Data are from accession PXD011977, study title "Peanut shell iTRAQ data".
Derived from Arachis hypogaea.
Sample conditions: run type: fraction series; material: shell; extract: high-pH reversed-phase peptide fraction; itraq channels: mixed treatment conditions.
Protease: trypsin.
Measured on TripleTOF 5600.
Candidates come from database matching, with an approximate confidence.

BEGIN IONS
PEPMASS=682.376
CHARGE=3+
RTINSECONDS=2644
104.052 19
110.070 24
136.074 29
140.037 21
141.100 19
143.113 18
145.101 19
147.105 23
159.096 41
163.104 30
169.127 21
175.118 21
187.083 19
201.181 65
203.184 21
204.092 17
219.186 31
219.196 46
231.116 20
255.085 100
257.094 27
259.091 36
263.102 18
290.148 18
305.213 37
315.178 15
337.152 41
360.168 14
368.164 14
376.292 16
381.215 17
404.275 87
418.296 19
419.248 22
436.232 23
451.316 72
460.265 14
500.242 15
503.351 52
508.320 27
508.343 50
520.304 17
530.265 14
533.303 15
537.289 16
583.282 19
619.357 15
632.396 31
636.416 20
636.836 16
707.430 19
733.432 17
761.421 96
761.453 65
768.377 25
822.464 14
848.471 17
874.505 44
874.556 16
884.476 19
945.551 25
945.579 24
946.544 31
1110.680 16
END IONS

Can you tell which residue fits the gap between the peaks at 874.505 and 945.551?
They sit 71.046 apart, and that matches alanine (A) (residue mass 71.037).

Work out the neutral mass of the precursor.
Taking the proton mass 1.00728 off the m/z and then multiplying by 3 gives 2044.106 Da.

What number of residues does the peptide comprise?
Peptide length = 13 residues.

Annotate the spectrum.
mz,ion
104.052,imm(M)
305.213,whole tag
376.292,a(1)
404.275,b(1)
451.316,y(1)
503.351,b(2)
508.343,y(2)
619.357,y(3)-NH3
632.396,b(3)
707.430,y(4)
733.432,a(4)
761.421,b(4)
822.464,y(5)
874.505,b(5)
945.551,b(6)

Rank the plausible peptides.
(itraq8)-VVEELAMFDAQGK(itraq8)
Certainty: 0.99
Runners-up: none found

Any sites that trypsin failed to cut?
No missed cleavages.

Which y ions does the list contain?
y1, y2, y4 and y5.